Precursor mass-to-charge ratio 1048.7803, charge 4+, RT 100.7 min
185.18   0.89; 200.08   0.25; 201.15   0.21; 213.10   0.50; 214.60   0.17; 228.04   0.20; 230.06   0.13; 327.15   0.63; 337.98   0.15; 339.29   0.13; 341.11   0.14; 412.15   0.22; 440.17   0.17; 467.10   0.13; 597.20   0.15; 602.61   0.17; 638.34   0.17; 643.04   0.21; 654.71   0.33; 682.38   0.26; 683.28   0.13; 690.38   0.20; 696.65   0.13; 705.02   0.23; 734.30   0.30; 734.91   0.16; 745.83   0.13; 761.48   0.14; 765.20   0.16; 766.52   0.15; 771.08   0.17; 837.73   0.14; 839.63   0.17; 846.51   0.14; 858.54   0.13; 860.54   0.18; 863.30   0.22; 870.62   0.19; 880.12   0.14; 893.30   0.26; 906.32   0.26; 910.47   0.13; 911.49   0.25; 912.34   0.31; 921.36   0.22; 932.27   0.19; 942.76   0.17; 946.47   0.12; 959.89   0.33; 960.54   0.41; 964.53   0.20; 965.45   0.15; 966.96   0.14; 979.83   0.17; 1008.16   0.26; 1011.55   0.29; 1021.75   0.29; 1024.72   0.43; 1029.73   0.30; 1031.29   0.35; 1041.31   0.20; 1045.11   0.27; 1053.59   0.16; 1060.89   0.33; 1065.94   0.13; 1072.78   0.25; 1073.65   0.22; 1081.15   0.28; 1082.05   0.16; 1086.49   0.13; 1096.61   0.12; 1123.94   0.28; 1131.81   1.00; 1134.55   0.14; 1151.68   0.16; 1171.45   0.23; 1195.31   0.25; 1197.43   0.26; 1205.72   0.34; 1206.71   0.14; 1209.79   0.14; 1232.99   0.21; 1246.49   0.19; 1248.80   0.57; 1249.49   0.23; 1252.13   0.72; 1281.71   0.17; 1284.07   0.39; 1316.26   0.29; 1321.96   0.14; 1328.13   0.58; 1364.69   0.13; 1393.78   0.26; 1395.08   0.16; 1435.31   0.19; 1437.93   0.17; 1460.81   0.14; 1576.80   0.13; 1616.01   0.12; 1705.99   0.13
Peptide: LVNLGNATGHPSFVMSASFTNQTLAQIELWTNPGKYER
How sure: 98%
Runners-up: none found
Theoretical neutral mass: 4191.0848 Da
Mass error: +1.7 ppm
Intensity explained: 30%
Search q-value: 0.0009
Order not shown by the fragments: L1-V2, G5-A7, T8-F13, V14-M15, S18-F19, N21-Q22, T23-W30, N32-K35, Y36-R38
Peaks accounted for:
185.18  a2
213.10  b2
327.15  b3
440.17  b4
467.10  y3
654.71  b13++
682.38  b7
683.28  b7 M+1
846.51  y7-NH3
863.30  y7
946.47  y8-H2O
959.89  y16++
964.53  y8
965.45  y8 M+1
1081.15  y18++
1131.81  y19++
1248.80  y21++
1284.07  y22++
1328.13  y23++

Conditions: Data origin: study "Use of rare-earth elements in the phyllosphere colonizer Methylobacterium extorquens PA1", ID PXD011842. The analysed material came from Methylorubrum extorquens PA1. Sample conditions: strain: PA1; material: bacterial cells. The protein sample was treated with trypsin for digestion. For these measurements the instrument was Orbitrap Fusion and fragmentation was done by HCD. Expect fragment mass errors of up to 0.5 m/z.